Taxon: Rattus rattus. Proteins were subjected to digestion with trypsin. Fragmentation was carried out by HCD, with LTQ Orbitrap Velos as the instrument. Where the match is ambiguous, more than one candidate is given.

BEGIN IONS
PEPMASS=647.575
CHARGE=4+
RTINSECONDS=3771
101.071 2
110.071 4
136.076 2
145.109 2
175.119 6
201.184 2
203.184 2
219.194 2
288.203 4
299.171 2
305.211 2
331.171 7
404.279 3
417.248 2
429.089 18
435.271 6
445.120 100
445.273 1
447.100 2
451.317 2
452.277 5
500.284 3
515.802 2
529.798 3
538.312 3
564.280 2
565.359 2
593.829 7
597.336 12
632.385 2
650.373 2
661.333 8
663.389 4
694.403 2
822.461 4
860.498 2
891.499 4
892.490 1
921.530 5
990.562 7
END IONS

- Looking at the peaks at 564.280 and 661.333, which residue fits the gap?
  They sit 97.053 apart, and that matches proline (P) (residue mass 97.053).

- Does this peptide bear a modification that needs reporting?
  Yes. Reportable: an iTRAQ 8-plex tag on the N-terminus and oxidation on M15.

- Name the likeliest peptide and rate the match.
  [iTRAQ8plex]-FLEQVHQLYDDSFPM[Oxidation]EIR (99%)

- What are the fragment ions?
  597.34: y5-CH4SO, 661.33: y5, 593.83: b7²⁺, 331.17: y5²⁺, 175.12: y1, 452.28: b1, 921.53: b5, 110.07: imm. H, 288.20: y2, 822.46: b4, 529.80: b6²⁺, 500.28: y4-CH4SO, 694.40: b3, 299.17: y5-CH4SO²⁺, 136.08: imm. Y, 305.21: whole tag, 565.36: b2, 650.37: b8²⁺, 417.25: y3, 564.28: y4, 101.07: imm. Q

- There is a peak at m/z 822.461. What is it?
  The ion b4 accounts for m/z 822.461: the first 4 residues (FLEQ), charge 1+.

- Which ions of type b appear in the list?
  b1, b2, b3, b4, b5, b6, b7 and b8.